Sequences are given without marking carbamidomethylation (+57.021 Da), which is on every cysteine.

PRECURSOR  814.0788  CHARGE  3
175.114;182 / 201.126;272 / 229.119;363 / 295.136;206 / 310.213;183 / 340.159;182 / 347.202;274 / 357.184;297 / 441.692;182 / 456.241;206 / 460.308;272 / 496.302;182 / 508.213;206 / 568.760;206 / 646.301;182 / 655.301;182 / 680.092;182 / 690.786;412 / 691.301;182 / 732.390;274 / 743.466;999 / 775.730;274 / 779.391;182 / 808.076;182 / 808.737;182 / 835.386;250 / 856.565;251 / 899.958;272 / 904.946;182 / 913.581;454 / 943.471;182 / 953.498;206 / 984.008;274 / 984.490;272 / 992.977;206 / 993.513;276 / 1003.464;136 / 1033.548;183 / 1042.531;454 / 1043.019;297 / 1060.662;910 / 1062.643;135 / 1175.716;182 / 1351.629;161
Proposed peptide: DLQVVSSNVGVEDFGLGLLLATR + a potassium ion in place of a proton (+37.956 Da) (site open)
How sure: 40%
Precursor neutral mass: 2439.215 Da
Assignments: 347.202 [y3], 743.466 [y7], 856.565 [y8], 913.581 [y9], 1060.662 [y10], 899.958 [y17(2+)], 943.471 [y18(2+)], 1042.531 [y20(2+)], 229.119 [b2], 357.184 [b3], 456.241 [b4], 984.008 [y19-H2O(2+)], 984.490 [y19-NH3(2+)], 1033.548 [y20-H2O(2+)], 201.126 [a2], 808.076 [precursor-H2O(3+)]

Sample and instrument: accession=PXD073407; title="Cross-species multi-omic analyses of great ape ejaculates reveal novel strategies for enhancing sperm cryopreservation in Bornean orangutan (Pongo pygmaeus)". The study's record names Pan troglodytes and Pongo pygmaeus. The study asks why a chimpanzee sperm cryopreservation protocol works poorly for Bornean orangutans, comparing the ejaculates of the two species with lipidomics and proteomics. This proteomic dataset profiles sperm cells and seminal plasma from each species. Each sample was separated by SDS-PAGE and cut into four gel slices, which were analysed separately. Experimental condition: material: sperm cells. Proteolysis: trypsin. Instrument | Orbitrap Fusion.